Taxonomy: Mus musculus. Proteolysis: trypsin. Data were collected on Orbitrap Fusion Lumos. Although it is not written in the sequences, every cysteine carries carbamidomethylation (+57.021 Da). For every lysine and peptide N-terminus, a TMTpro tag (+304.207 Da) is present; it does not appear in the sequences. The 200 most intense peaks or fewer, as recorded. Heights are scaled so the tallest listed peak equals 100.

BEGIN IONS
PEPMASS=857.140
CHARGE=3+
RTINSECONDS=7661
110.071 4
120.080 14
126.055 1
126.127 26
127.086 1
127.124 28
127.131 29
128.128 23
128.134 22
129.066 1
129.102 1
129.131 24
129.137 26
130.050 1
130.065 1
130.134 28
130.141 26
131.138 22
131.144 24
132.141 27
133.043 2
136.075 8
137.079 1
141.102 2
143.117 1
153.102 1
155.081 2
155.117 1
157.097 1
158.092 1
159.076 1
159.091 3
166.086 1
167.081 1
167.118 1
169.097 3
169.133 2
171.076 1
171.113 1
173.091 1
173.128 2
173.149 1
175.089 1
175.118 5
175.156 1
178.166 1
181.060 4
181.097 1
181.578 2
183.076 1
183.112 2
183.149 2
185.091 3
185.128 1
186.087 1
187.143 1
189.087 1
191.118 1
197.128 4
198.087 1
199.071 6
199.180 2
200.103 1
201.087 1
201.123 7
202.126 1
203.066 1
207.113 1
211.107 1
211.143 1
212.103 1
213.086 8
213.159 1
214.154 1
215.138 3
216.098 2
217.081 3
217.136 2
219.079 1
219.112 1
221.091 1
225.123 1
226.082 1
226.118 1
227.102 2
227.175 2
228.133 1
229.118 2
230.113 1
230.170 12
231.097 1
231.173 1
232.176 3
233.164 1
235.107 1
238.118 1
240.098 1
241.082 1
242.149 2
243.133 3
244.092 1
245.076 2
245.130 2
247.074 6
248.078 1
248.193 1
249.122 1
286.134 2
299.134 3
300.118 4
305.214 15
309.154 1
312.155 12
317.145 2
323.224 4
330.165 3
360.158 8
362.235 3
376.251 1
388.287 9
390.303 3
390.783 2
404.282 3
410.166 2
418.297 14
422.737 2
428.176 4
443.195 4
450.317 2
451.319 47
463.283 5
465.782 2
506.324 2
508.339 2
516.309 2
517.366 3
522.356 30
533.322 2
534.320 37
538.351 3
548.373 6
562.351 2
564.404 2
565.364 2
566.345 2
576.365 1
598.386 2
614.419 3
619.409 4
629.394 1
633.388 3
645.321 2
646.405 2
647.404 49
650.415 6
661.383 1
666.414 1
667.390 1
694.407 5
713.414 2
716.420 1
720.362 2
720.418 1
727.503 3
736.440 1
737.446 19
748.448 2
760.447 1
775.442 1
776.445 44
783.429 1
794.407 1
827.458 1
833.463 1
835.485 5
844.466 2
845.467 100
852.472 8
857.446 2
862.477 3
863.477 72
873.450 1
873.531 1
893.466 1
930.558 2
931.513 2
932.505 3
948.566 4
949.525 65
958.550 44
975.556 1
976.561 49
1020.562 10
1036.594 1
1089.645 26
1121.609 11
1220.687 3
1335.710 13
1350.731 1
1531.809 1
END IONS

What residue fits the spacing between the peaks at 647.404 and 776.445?
Delta = 129.041; match: glutamate (E) (residue mass 129.043).

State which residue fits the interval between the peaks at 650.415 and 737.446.
Spacing 87.031 -> serine (S), residue mass 87.032.

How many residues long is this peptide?
Residues: 19.

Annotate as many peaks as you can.
m/z 451.319: y1 +K
m/z 522.356: y2 +A
m/z 650.415: y3 +Q
m/z 737.446: y4 +S
m/z 852.472: y5 +D
m/z 949.525: y6 +P
m/z 1020.562: y7 +A
m/z 1121.609: y8 +T
m/z 362.235: b1 +G
m/z 463.283: b2 +T
m/z 534.320: b3 +A
m/z 647.404: b4 +L
m/z 776.445: b5 +E
m/z 863.477: b6 +S
m/z 976.561: b7 +L
m/z 1089.645: b8 +I
m/z 1220.687: b9 +M
m/z 1335.710: b10 +D
m/z 633.388: y3-NH3
m/z 720.418: y4-NH3
m/z 931.513: y6-H2O
m/z 932.505: y6-NH3
m/z 516.309: b3-H2O
m/z 629.394: b4-H2O
m/z 845.467: b6-H2O
m/z 958.550: b7-H2O
m/z 506.324: a3
m/z 619.409: a4
m/z 748.448: a5
m/z 835.485: a6
m/z 948.566: a7
m/z 141.102: internal-AP-CO
m/z 155.081: internal-TA-H2O
m/z 169.097: internal-AP
m/z 173.091: internal-TA
m/z 173.128: internal-SL-CO
m/z 183.112: internal-SL-H2O
m/z 185.091: internal-PD-CO
m/z 185.128: internal-AL
m/z 187.143: internal-IT-CO
m/z 189.087: internal-ES-CO
m/z 197.128: internal-IT-H2O
m/z 198.087: internal-SQ-H2O
m/z 199.071: internal-ES-H2O
m/z 199.180: internal-LI-CO
m/z 200.103: internal-QA
m/z 201.123: internal-SL
m/z 203.066: internal-DS
m/z 213.086: internal-PD
m/z 215.138: internal-IT
m/z 216.098: internal-SQ
m/z 217.081: internal-ES
m/z 217.136: internal-IM-CO
m/z 219.079: internal-MD-CO
m/z 225.123: internal-LE-H2O
m/z 227.175: internal-LI
m/z 229.118: internal-DI
m/z 243.133: internal-LE
m/z 245.130: internal-IM
m/z 247.074: internal-MD
m/z 300.118: internal-PDS
m/z 312.155: internal-LES-H2O
m/z 330.165: internal-LES
m/z 360.158: internal-IMD
m/z 428.176: internal-PDSQ
m/z 305.214: whole tag
m/z 126.127: reporter ion
m/z 127.124: reporter ion
m/z 127.131: reporter ion
m/z 128.128: reporter ion
m/z 128.134: reporter ion
m/z 129.131: reporter ion
m/z 129.137: reporter ion
m/z 130.134: reporter ion
m/z 130.141: reporter ion
m/z 131.138: reporter ion
m/z 131.144: reporter ion
m/z 132.141: reporter ion
m/z 202.126: internal-SL iso1
m/z 248.078: internal-MD iso1

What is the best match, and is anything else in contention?
GTALESLIMDITAPDSQAK
Confidence in the match: 0.99

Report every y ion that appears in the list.
y1, y2, y3, y4, y5, y6, y7 and y8.